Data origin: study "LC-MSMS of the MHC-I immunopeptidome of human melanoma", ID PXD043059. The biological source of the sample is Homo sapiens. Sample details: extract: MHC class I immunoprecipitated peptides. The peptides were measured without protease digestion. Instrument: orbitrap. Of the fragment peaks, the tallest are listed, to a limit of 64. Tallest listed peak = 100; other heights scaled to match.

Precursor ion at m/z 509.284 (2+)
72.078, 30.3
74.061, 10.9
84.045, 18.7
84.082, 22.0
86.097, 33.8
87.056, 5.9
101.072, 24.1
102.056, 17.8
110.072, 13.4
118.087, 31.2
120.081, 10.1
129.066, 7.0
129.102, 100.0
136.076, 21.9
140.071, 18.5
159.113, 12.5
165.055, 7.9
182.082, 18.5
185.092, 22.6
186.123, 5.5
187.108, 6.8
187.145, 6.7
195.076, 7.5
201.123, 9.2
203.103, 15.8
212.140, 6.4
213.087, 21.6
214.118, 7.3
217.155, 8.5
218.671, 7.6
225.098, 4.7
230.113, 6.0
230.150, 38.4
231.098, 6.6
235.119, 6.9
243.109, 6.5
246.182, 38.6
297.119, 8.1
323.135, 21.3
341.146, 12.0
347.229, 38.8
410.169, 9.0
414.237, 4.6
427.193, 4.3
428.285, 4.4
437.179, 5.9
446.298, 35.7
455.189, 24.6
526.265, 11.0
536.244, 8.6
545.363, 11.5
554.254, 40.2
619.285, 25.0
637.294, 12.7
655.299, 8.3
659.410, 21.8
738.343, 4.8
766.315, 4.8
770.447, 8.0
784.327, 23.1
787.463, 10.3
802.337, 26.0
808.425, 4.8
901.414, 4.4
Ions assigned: y1 +V (118.09); y2 +K (246.18); y3 +T (347.23); y4 +V (446.30); y5 +V (545.36); y6 +N (659.41); y7 +Q (787.46); b2 +ET (231.10); y4-18 (428.29); y7-17 (770.45); b2-18 (213.09); b3-18 (341.15); b4-18 (455.19); b5-18 (554.25); a1 (102.06); a2 (203.10); int NVVT (414.24); imm T (74.06); imm E-18 (84.05); imm K-17 (84.08); imm N (87.06); imm Q (101.07)
Potential peptides:
1) ETQNVVTKV, probability 99%
Protein: Coiled-coil domain-containing protein 43 (CCDC43, Q96MW1); Residues: 86-94; Protein's organism: Homo sapiens; Observed mass: 1016.553 Da; Stretches of unproven order: E1-T2